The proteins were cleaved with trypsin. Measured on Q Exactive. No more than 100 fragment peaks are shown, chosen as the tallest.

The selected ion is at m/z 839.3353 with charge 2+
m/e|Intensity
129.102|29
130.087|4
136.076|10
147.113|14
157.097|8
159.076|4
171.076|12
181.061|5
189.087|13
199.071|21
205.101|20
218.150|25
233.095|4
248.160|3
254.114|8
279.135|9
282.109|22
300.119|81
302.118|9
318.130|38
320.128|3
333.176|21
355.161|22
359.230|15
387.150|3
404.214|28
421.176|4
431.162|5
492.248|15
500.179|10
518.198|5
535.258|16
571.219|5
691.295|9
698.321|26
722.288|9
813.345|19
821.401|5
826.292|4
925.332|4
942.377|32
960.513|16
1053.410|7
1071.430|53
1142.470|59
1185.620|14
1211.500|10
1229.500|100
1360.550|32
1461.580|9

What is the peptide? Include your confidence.
ESTMSAEEDYMADAK (very strong)

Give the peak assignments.
129.102,y1-H2O
130.087,y1-NH3
136.076,imm Y
147.113,y1
159.076,internal-SA
189.087,a2
199.071,b2-H2O
205.101,internal-TM-CO
218.150,y2
233.095,internal-TM
300.119,b3-H2O
302.118,internal-STM-H2O
318.130,b3
320.128,internal-STM
333.176,y3
404.214,y4
431.162,b4-H2O
535.258,y5
698.321,y6
722.288,y13-H2O(2+)
813.345,y7
1053.410,y9-H2O
1071.430,y9
1142.470,y10
1211.500,y11-H2O
1229.500,y11
1360.550,y12
1461.580,y13

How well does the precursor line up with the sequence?
The error is +0.9 ppm relative to the theoretical m/z of 839.3346.